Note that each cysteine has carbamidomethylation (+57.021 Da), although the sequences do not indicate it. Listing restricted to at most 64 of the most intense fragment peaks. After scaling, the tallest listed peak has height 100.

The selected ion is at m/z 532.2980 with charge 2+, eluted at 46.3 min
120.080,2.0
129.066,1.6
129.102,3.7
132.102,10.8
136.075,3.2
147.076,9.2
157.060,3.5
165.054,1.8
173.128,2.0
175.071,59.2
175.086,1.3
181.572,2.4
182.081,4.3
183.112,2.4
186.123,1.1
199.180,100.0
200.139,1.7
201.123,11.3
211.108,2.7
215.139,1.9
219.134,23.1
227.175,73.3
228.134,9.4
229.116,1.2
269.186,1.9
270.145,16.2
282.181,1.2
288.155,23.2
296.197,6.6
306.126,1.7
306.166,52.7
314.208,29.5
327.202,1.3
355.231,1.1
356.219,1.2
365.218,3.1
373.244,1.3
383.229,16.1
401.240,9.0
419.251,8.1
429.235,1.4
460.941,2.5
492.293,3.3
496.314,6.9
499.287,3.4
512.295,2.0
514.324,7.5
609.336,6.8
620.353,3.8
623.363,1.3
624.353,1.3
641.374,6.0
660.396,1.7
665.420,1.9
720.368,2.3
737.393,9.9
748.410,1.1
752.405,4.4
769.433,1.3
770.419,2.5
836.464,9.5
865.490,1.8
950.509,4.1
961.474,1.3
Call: LNVQGRTLY
Match confidence: probable, 90%
Calculated monoisotopic mass: 1062.5822 Da | Precursor mass error: -0.7 ppm | Bonds covered: 6 of 8 | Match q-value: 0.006 | Protein match: Iron-sulfur cluster assembly factor IBA57, mitochondrial (IBA57, Q5T440) | Position in protein: 100-108 | Order taken from the database: G5-T7
Fragment ions:
120.080,2.0 none
129.066,1.6 none
129.102,3.7 none
132.102,10.8 none
136.075,3.2 imm(Y)
147.076,9.2 none
157.060,3.5 none
165.054,1.8 none
173.128,2.0 none
175.071,59.2 none
175.086,1.3 none
181.572,2.4 none
182.081,4.3 y1
183.112,2.4 none
186.123,1.1 none
199.180,100.0 none
200.139,1.7 a2
201.123,11.3 none
211.108,2.7 b2-NH3
215.139,1.9 none
219.134,23.1 none
227.175,73.3 none
228.134,9.4 b2
229.116,1.2 none
269.186,1.9 none
270.145,16.2 none
282.181,1.2 none
288.155,23.2 none
296.197,6.6 none
306.126,1.7 none
306.166,52.7 none
314.208,29.5 none
327.202,1.3 b3
355.231,1.1 none
356.219,1.2 none
365.218,3.1 none
373.244,1.3 none
383.229,16.1 none
401.240,9.0 none
419.251,8.1 none
429.235,1.4 none
460.941,2.5 none
492.293,3.3 none
496.314,6.9 none
499.287,3.4 none
512.295,2.0 none
514.324,7.5 none
609.336,6.8 y5
620.353,3.8 none
623.363,1.3 none
624.353,1.3 none
641.374,6.0 none
660.396,1.7 none
665.420,1.9 none
720.368,2.3 y6-NH3
737.393,9.9 y6
748.410,1.1 none
752.405,4.4 b7-NH3
769.433,1.3 b7
770.419,2.5 none
836.464,9.5 y7
865.490,1.8 b8-NH3
950.509,4.1 y8
961.474,1.3 none

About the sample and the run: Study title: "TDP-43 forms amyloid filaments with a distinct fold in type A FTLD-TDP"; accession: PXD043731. The specimen is from Homo sapiens. The enzyme used for digestion was chymotrypsin. How were the spectra acquired? On Orbitrap Eclipse, using HCD.